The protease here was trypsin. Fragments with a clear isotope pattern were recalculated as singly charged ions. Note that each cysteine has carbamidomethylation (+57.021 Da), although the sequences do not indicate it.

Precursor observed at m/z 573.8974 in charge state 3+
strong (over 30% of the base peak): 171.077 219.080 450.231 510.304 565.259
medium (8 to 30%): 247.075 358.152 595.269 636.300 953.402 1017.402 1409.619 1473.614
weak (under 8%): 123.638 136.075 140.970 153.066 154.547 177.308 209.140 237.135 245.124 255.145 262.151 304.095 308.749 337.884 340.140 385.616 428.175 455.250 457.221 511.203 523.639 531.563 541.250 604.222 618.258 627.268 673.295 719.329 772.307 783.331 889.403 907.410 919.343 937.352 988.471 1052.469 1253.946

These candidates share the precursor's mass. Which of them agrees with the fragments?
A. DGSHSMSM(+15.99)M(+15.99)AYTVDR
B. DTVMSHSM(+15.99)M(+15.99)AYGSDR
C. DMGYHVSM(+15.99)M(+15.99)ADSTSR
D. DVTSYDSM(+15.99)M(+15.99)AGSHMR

C = DMGYHVSM(+15.99)M(+15.99)ADSTSR. Count of matched b and y ions: 0 for A, 0 for B, 12 for C and 0 for D.

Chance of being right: 0.99
Fragment assignments:
262.151: y(2)
450.231: y(4)
565.259: y(5)
636.300: y(6)
783.331: y(7)
1017.402: y(9)
627.268: y(11)²⁺
1473.614: y(13)
247.075: b(2)
304.095: b(3)
604.222: b(5)
937.352: b(8)
245.124: y(2)-NH3
719.329: y(7)-CH4SO
953.402: y(9)-CH4SO
1052.469: y(10)-CH4SO
595.269: y(11)-CH4SO²⁺
618.258: y(11)-H2O²⁺
1409.619: y(13)-CH4SO
772.307: b(7)-H2O
919.343: b(8)-H2O
219.080: a(2)
209.140: int(HV-CO)
237.135: int(HV)
358.152: int(GYH)
457.221: int(GYHV)
136.075: imm. Y